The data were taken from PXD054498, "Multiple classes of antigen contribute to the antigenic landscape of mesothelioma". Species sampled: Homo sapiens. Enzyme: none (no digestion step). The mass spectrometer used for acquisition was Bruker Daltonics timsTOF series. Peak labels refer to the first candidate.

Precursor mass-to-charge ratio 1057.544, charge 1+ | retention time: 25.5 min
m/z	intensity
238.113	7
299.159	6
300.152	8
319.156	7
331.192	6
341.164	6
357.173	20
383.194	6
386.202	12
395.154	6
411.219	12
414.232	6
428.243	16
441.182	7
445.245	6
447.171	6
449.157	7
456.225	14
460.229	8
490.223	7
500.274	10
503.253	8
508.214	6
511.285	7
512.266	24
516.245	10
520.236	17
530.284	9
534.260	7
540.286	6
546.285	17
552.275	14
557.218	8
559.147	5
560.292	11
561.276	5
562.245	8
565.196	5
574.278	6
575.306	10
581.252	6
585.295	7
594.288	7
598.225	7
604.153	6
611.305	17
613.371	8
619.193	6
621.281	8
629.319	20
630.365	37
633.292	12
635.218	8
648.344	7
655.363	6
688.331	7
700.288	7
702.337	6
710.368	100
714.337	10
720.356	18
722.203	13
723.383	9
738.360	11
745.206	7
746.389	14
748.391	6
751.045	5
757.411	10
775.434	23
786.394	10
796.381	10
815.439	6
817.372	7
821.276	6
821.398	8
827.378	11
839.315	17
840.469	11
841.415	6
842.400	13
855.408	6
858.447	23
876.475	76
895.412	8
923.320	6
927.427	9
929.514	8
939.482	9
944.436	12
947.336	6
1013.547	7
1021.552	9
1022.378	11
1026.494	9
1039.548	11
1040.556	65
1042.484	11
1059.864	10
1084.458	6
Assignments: 411.219 [y3], 512.266 [y4], 710.368 [y6], 445.245 [b4], 546.285 [b5], 775.434 [b7], 876.475 [b8], 927.427 [y8-NH3], 629.319 [b6-H2O], 757.411 [b7-H2O], 858.447 [b8-H2O], 1039.548 [parent-H2O], 300.152 [PTT internal], 331.192 [TTK internal], 428.243 [PTTK internal]
Assignment: LSFPTTKTY
Confidence: secure, 99%
Elemental formula: C50H76N10O15
Theoretical neutral mass: 1056.5492 Da
Observed mass: 1056.537 Da
Order not shown by the fragments: L1-F3